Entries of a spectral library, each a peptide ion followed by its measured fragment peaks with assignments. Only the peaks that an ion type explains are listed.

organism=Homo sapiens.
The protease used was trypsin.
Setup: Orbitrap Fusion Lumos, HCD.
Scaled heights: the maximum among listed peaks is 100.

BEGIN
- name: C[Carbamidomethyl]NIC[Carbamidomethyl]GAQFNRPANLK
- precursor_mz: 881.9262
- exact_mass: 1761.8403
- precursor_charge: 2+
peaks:
120.081  16 <imm F>
129.102  50 <y1-H2O>
130.087  21 <y1-NH3>
133.043  49 <a1>
147.113  32 <y1>
258.054  19 <b2-NH3>
275.081  100 <b2>
388.168  37 <b3>
542.333  31 <y5>
872.919  55 <prec-H2O²⁺>
959.539  47 <y8>
1087.598  67 <y9>
1158.641  31 <y10>
1215.660  93 <y11>
1375.677  77 <y12>
1376.690  85 <y12 iso1>
END
Match confidence: 99%

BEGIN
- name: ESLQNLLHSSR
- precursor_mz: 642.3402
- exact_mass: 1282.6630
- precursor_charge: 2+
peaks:
110.071  8 <imm H>
175.120  19 <y1>
189.088  11 <a2>
199.072  24 <b2-H2O>
217.083  23 <b2>
225.099  6 <internal HS>
242.151  17 <internal LQ>
243.110  13 <internal QN>
251.151  6 <internal LH>
262.152  17 <y2>
312.156  23 <b3-H2O>
329.183  8 <internal SLQ>
338.182  6 <internal LHS>
349.185  54 <y3>
356.196  11 <internal LQN>
413.736  6 <y7²⁺>
440.214  10 <b4-H2O>
458.226  5 <b4>
468.233  5 <y4-H2O>
468.755  7 <y8-H2O²⁺>
469.250  18 <y8-NH3²⁺>
477.761  8 <y8²⁺>
486.245  100 <y4>
534.302  18 <y9²⁺>
554.259  11 <b5-H2O>
555.247  11 <b5-NH3>
569.306  6 <y10-NH3²⁺>
577.817  15 <y10²⁺>
599.329  80 <y5>
633.335  38 <prec-H2O²⁺>
667.344  14 <b6-H2O>
668.333  7 <b6-NH3>
685.359  8 <b6>
712.414  41 <y6>
809.432  11 <y7-NH3>
826.458  90 <y7>
936.504  8 <y8-H2O>
937.499  22 <y8-NH3>
954.517  50 <y8>
1067.606  12 <y9>
END
Match confidence: 99%

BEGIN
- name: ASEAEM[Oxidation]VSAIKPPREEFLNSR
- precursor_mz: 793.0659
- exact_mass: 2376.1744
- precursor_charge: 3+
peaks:
120.082  12 <imm F>
131.081  8 <a2>
141.067  11 <b2-H2O>
159.078  18 <b2>
173.092  7 <internal EA-CO>
175.120  10 <y1>
183.077  6 <internal EA-H2O>
199.072  8 <internal SE-H2O>
201.087  12 <internal EA>
217.082  8 <internal SE>
262.151  7 <y2>
270.110  36 <b3-H2O>
288.121  22 <b3>
348.124  9 <internal AEM[Oxidation]>
359.157  12 <b4>
470.189  5 <b5-H2O>
488.198  7 <b5>
571.237  5 <b6-CH4SO>
614.312  12 <y10-NH3²⁺>
622.826  72 <y10²⁺>
636.350  9 <y5>
678.362  7 <y11-NH3²⁺>
686.876  29 <y11²⁺>
743.418  22 <y12²⁺>
765.390  5 <y6>
771.737  8 <prec-CH4SO³⁺>
778.939  27 <y13²⁺>
813.943  8 <y14-NH3²⁺>
822.452  100 <y14²⁺>
862.988  6 <y15-H2O²⁺>
871.986  50 <y15²⁺>
894.444  6 <y7>
913.507  46 <y16-CH4SO²⁺>
945.503  16 <y16²⁺>
978.023  36 <y17-CH4SO²⁺>
1001.518  5 <b18²⁺>
1010.025  12 <y17²⁺>
1013.551  25 <y18-CH4SO²⁺>
1045.542  6 <y18²⁺>
1227.624  23 <y10-NH3>
1244.645  6 <y10>
END
Match confidence: 99%